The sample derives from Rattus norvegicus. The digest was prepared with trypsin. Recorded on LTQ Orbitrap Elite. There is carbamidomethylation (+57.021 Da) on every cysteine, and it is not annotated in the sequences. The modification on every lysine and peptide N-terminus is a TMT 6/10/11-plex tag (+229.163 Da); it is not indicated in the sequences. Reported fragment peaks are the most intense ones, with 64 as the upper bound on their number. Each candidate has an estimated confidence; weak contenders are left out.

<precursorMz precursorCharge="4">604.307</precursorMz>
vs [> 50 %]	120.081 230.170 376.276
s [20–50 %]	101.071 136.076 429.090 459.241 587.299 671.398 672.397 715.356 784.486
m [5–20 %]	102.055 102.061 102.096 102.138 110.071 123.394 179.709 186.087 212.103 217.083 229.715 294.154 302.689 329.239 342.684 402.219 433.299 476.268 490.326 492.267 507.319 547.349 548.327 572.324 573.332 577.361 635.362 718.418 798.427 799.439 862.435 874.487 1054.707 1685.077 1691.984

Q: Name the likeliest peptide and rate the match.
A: DGGQQFSEEFQTLNPMK
Match confidence: 0.99

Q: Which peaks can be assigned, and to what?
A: 101.071 -> Imm-Q; 102.055 -> Imm-E; 120.081 -> Imm-F; 230.170 -> tag ion; 302.689 -> y3++; 376.276 -> y1; 402.219 -> b2; 459.241 -> b3; 507.319 -> y2; 587.299 -> b4; 715.356 -> b5; 718.418 -> y4; 862.435 -> b6

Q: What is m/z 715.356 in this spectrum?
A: The peak at m/z 715.356 comes from b5, that is, the first 5 residues (DGGQQ), charge 1+.

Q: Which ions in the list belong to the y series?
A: y1, y2, y3 and y4.

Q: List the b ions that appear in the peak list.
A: b2, b3, b4, b5 and b6.